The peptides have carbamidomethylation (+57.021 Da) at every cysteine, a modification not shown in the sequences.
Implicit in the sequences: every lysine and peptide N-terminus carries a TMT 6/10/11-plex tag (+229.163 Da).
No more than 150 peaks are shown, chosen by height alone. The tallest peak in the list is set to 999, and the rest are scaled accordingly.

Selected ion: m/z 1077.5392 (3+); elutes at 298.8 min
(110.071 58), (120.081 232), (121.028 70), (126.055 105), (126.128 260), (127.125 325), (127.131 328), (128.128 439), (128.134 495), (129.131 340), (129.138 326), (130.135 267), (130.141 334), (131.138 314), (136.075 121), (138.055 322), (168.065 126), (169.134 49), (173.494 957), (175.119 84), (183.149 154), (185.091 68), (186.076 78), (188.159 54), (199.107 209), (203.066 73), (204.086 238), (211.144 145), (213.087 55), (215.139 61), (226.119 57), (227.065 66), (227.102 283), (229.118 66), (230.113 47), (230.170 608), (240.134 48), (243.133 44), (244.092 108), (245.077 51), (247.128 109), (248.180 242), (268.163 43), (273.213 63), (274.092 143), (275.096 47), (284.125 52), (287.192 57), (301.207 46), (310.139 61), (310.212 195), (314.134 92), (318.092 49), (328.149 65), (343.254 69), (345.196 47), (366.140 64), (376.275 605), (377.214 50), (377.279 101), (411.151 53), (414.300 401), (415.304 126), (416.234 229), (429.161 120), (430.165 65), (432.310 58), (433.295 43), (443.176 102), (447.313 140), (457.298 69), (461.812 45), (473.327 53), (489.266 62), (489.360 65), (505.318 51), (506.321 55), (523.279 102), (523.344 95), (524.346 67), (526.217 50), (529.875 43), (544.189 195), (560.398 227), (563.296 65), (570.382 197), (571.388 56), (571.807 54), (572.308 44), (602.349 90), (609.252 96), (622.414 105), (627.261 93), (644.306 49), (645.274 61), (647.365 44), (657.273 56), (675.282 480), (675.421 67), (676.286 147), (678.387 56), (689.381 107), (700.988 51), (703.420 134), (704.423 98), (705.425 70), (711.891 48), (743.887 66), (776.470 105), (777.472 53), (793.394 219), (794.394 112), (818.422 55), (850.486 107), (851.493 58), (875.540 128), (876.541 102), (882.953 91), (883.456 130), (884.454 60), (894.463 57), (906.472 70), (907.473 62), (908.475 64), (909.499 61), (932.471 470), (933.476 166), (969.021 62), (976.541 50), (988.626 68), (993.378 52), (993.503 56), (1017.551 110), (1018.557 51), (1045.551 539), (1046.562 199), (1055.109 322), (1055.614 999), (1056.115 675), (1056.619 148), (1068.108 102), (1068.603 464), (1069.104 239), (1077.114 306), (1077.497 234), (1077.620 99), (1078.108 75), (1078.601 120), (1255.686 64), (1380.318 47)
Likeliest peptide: GW[Oxidation]ISENIPIVITTEPTEDTTIPESDDL, probability 40% or something else, probability 60%
Measured neutral mass: 3229.596 Da
What each peak is: y2 (247.128), y6 (675.282), b1 (287.192), b2 (489.266), b3 (602.349), b4 (689.381), b5 (818.422), b6 (932.471), b7 (1045.551), b9 (1255.686), y2-18 (229.118), y6-18 (657.273), a7 (1017.551), whole tag (230.170), reporter ion (126.128), reporter ion (127.125), reporter ion (127.131), reporter ion (128.128), reporter ion (128.134), reporter ion (129.131), reporter ion (129.138), reporter ion (130.135), reporter ion (130.141), reporter ion (131.138), y6 13C (676.286), b6 13C (933.476), a7 13C (1018.557), b7 13C (1046.562)

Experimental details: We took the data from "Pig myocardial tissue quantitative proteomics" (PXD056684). The specimen is from Sus scrofa domesticus. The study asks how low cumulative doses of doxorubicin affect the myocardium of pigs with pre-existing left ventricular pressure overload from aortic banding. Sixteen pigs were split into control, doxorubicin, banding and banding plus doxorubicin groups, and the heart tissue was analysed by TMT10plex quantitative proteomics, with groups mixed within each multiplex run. Recorded for this sample: strain: Large White; material: myocardial tissue. The proteins underwent trypsin digestion. Peptides were fragmented with HCD and the spectra were recorded on Orbitrap Fusion.